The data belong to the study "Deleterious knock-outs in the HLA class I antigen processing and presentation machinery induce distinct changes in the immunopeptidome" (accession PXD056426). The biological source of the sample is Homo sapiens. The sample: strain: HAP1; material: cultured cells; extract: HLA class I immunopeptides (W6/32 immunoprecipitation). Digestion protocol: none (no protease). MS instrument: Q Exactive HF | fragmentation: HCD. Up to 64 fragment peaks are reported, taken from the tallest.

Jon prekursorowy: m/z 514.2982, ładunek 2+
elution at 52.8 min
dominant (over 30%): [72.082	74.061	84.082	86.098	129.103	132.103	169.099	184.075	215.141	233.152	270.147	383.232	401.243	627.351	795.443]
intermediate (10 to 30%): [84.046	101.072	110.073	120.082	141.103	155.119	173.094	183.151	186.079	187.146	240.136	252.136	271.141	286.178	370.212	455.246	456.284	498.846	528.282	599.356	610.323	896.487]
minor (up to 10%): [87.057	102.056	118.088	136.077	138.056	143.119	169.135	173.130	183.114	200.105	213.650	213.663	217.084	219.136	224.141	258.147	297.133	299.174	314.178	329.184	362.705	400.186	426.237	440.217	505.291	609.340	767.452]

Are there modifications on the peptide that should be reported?
No, none.

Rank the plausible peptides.
KEAQAVPATL [very strong]

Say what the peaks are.
* 72.082 = imm(V)
* 74.061 = imm(T)
* 84.046 = imm(E-H2O)
* 84.082 = imm(K-NH3)
* 86.098 = imm(L/I)
* 101.072 = imm(Q)
* 102.056 = imm(E)
* 132.103 = y1
* 141.103 = PA-CO internal
* 169.099 = PA internal
* 173.094 = AT internal
* 200.105 = AQ internal
* 215.141 = y2-H2O
* 233.152 = y2
* 240.136 = b2-H2O
* 252.136 = PAT-H2O internal
* 258.147 = b2
* 270.147 = PAT internal
* 271.141 = AQA internal
* 286.178 = y3-H2O
* 299.174 = QAV internal
* 314.178 = b6^2
* 329.184 = b3
* 362.705 = b7^2
* 370.212 = AQAV internal
* 383.232 = y4-H2O
* 400.186 = EAQA internal
* 401.243 = y4
* 440.217 = b4-NH3
* 505.291 = parent-H2O^2
* 528.282 = b5
* 599.356 = a6
* 609.340 = b6-H2O
* 610.323 = b6-NH3
* 627.351 = b6
* 767.452 = a8
* 795.443 = b8
* 896.487 = b9

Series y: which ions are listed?
y1, y2 and y4.

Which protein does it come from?
Plectin (PLEC, Q15149), residues 1250 to 1259.

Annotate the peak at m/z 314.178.
Peak at m/z 314.178, assigned b6^2: the first 6 residues (KEAQAV), charge 2+.

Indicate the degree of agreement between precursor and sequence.
Computed m/z 514.2928, giving +10.6 ppm error.